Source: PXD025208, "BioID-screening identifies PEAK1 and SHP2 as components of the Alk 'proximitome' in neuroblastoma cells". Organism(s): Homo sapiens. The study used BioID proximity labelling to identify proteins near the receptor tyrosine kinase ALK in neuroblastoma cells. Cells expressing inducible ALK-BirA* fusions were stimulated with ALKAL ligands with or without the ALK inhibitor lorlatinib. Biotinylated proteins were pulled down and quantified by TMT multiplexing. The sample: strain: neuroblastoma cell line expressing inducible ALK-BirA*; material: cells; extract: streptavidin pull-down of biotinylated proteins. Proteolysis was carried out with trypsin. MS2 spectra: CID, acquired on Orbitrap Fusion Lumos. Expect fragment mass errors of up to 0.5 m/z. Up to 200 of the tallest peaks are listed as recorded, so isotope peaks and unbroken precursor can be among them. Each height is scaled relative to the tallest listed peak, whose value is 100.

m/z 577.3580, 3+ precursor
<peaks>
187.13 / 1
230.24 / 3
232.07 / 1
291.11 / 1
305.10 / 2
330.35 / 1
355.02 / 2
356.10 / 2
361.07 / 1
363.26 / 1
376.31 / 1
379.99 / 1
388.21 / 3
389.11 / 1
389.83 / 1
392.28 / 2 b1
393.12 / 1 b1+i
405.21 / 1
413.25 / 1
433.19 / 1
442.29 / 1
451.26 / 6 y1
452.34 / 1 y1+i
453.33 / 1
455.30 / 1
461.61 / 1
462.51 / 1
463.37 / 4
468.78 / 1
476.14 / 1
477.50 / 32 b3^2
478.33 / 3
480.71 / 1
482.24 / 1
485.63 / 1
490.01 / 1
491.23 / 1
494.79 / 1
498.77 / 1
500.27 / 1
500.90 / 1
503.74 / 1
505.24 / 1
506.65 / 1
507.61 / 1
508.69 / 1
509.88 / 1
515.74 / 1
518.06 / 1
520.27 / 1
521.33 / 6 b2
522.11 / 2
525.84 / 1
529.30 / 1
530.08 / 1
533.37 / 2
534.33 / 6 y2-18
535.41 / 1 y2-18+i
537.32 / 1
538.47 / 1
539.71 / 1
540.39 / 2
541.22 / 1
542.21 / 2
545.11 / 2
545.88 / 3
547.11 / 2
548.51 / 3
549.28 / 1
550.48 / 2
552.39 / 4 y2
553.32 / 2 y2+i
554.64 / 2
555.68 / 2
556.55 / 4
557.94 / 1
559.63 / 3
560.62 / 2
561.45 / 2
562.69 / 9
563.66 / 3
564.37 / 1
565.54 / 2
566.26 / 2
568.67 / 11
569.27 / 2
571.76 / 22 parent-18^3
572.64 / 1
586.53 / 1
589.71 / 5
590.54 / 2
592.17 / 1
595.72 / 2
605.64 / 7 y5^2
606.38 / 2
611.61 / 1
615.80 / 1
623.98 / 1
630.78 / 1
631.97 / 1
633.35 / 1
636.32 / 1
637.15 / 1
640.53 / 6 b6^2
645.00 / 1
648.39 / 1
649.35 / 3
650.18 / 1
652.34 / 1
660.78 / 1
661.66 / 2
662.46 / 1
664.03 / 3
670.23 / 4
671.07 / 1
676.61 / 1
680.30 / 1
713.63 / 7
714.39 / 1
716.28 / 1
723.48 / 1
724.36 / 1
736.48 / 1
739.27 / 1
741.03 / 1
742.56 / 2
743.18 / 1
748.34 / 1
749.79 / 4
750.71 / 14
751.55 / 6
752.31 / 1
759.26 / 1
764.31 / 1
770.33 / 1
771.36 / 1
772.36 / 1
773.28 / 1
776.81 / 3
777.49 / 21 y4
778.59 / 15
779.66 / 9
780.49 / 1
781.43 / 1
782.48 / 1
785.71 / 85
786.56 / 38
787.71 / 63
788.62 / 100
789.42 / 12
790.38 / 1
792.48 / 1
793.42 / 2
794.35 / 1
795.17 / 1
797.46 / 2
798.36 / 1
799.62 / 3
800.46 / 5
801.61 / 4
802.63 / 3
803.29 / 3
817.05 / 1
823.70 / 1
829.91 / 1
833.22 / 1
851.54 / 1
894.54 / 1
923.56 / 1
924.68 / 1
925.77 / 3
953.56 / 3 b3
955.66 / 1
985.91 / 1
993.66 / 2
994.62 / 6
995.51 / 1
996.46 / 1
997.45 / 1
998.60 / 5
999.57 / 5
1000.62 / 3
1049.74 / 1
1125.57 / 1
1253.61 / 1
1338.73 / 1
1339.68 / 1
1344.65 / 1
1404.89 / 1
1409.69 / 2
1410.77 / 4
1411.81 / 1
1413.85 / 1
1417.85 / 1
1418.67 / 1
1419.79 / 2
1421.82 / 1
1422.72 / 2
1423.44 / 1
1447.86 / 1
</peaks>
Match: [+304.2071]-SEK[+304.2071]PQTK[+304.2071]
Confidence: fairly high
PTMs: a TMTpro tag on the N-terminus, a TMTpro tag on K3 and a TMTpro tag on K7
Formula: C58[13C]21H135N13[15N]6O22
Monoisotopic mass: 1729.0556 Da
Cleavages seen: 5 of 6
Observed mass: 1729.052 Da
Residues the ladder does not order: P4-Q5